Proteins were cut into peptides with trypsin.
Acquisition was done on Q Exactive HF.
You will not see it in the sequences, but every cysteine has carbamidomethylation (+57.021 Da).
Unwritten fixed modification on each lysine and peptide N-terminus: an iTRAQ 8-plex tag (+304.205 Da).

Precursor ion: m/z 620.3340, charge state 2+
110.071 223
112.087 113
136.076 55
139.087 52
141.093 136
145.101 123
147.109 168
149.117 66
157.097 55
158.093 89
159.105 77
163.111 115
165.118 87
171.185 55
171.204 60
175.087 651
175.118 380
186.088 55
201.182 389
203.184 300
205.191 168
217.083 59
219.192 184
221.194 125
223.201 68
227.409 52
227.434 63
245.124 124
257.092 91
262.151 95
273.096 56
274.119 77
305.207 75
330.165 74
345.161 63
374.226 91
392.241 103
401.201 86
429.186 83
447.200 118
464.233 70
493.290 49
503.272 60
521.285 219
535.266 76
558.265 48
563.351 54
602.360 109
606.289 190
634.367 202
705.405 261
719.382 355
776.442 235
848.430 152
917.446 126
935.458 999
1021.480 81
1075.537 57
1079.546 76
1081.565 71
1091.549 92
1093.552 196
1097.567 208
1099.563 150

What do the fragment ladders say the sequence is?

The precursor, m/z 620.3340 with charge state 2+, has neutral mass 1238.653 Da.

y series (read from the C-terminus; start 19.018, water plus a proton):
y1 175.118: +156.100 = R
y2 262.151: +87.033 = S
y(n) 464.233: +202.082 = a gap consistent with A + M, or T + T
y(n) 535.266: +71.033 = A
y(n) 606.289: +71.023 = A
y(n) 719.382: +113.093 = L/I
y(n) 848.430: +129.048 = E
What remains between the final y ion and the whole peptide (MH+)? 391.23 = S with the terminal +304.21

The b series is read from the N-terminus and starts from a proton (1.007):
b1 392.241: +391.234 = S with the terminal +304.21
b2 521.285: +129.044 = E
b3 634.367: +113.082 = L/I
b4 705.405: +71.038 = A
b5 776.442: +71.037 = A
Subtracting water and the last b ion from MH+: 445.21 = a stretch that the mass alone does not identify

That gives SELAA<202.082>SR; these steps do not settle the rest. Leu and Ile weigh the same, so both are written L.

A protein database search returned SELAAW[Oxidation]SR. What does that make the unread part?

Gap 202.082 -> W[Oxidation] (202.074)
Its calculated mass is 1238.656 Da, and the precursor gives 1238.653.

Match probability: 90%
Marked peaks: 112.087 (R-NH3 immonium); 158.093 (y1-NH3); 175.118 (y1); 245.124 (y2-NH3); 262.151 (y2); 392.241 (b1); 447.200 (y3-NH3); 464.233 (y3); 493.290 (a2); 503.272 (b2-H2O); 521.285 (b2); 535.266 (y4); 606.289 (y5); 634.367 (b3); 705.405 (b4); 719.382 (y6); 776.442 (b5); 848.430 (y7)